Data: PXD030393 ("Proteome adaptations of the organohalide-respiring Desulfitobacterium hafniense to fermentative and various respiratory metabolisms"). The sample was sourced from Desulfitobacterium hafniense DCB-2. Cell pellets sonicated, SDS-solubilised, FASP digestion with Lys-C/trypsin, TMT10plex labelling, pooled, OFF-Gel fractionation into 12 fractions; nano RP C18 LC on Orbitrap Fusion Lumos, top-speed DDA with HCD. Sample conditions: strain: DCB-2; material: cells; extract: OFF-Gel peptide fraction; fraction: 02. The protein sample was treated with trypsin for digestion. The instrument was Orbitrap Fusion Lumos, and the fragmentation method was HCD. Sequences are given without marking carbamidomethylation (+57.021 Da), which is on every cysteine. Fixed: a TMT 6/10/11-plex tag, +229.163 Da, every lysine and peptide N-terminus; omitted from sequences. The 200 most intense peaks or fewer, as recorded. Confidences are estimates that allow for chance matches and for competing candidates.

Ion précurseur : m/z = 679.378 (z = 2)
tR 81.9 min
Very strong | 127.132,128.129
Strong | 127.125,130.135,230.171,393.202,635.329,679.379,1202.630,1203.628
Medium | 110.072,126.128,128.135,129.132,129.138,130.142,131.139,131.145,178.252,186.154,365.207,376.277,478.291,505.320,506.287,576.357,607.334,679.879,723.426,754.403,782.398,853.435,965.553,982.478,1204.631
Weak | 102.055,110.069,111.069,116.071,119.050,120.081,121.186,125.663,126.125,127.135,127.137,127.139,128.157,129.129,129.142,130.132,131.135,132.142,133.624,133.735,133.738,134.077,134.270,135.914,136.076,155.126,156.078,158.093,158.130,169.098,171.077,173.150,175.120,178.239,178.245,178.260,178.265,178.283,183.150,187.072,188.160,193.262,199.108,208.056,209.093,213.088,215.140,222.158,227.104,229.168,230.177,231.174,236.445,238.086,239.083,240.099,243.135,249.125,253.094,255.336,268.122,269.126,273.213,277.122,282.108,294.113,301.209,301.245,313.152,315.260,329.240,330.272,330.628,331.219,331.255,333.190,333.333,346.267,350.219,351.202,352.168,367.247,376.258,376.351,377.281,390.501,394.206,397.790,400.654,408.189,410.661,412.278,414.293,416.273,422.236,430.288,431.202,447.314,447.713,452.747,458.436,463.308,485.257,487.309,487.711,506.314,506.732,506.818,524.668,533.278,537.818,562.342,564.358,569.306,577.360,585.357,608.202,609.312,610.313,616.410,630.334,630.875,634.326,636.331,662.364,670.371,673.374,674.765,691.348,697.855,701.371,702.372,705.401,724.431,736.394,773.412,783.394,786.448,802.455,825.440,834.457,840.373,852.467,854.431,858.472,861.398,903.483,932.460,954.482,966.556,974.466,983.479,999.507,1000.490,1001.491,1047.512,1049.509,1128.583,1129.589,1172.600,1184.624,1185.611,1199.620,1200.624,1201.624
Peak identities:
102.055 → Imm-E
120.081 → Imm-F
126.125 → reporter ion
126.128 → reporter ion
127.125 → reporter ion
127.132 → reporter ion
127.135 → reporter ion
127.137 → reporter ion
127.139 → reporter ion
128.129 → reporter ion
128.135 → reporter ion
129.129 → reporter ion
129.132 → reporter ion
129.138 → reporter ion
129.142 → reporter ion
130.132 → reporter ion
130.135 → reporter ion
130.142 → reporter ion
131.135 → reporter ion
131.139 → reporter ion
131.145 → reporter ion
132.142 → reporter ion iso1
215.140 → internal LE-CO
230.171 → intact tag
231.174 → intact tag iso1
243.135 → internal LE
365.207 → a1
376.277 → y1
377.281 → y1 iso1
393.202 → b1
394.206 → b1 iso1
478.291 → a2
487.309 → y2-H2O
505.320 → y2
506.287 → b2
576.357 → y3
577.360 → y3 iso1
607.334 → a3
635.329 → b3
636.331 → b3 iso1
670.371 → parent-H2O++
679.379 → parent++
679.879 → parent++ iso1
723.426 → y4
724.431 → y4 iso1
754.403 → a4
782.398 → b4
783.394 → b4 iso1
825.440 → a5
834.457 → y5-H2O
852.467 → y5
853.435 → b5
854.431 → b5 iso1
954.482 → a6
965.553 → y6
966.556 → y6 iso1
982.478 → b6
983.479 → b6 iso1
Suggested sequence: M[Dioxidation]LEFAEK
Probability correct: 90%
Elemental formula: C55[13C]8H102N10[15N]2O18S
Monoisotopic mass: 1356.7365 Da
Bond coverage: 6 of 6
Protein: 4Fe-4S ferredoxin-type domain-containing protein (Dhaf_3088, B8G050)
Protein's organism: Desulfitobacterium hafniense